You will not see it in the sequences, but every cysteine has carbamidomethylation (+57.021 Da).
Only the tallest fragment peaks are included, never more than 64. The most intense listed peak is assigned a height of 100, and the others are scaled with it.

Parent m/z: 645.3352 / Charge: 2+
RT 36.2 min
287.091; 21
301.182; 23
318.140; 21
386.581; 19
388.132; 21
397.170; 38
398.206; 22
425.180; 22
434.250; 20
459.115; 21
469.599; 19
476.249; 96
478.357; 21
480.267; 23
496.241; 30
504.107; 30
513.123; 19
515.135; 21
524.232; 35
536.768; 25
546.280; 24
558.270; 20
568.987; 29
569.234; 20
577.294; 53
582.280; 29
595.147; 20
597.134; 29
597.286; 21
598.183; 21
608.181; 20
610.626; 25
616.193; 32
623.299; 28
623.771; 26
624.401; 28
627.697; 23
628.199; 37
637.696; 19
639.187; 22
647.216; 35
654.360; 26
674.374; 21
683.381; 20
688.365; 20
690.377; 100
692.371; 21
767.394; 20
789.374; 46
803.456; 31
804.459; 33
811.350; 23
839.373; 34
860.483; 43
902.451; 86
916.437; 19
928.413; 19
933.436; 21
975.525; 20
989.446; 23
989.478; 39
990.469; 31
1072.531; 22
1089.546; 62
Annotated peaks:
476.249  y4
536.768  y10-NH3^2+
577.294  y5
582.280  b6-H2O
690.377  y6
803.456  y7
860.483  y8
1072.531  y10-NH3
1089.546  y10
Likeliest peptide: SIDNGLLTPTMK
Certainty: 0.99
Modifications: none; Molecular formula: C55H96N14O19S; Theoretical neutral mass: 1288.6697 Da; Mass error: -10.7 ppm; Share of listed intensity explained: 24%; Precursor neutral mass: 1288.656 Da; Termini: one end was not made by the enzyme; Residues whose order the peaks leave open: S1-I2, D3-N4, P9-K12

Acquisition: Sample details: organism: Macaca fascicularis; material: sperm. Protease used: trypsin. The experiment used timsTOF Pro as its mass spectrometer.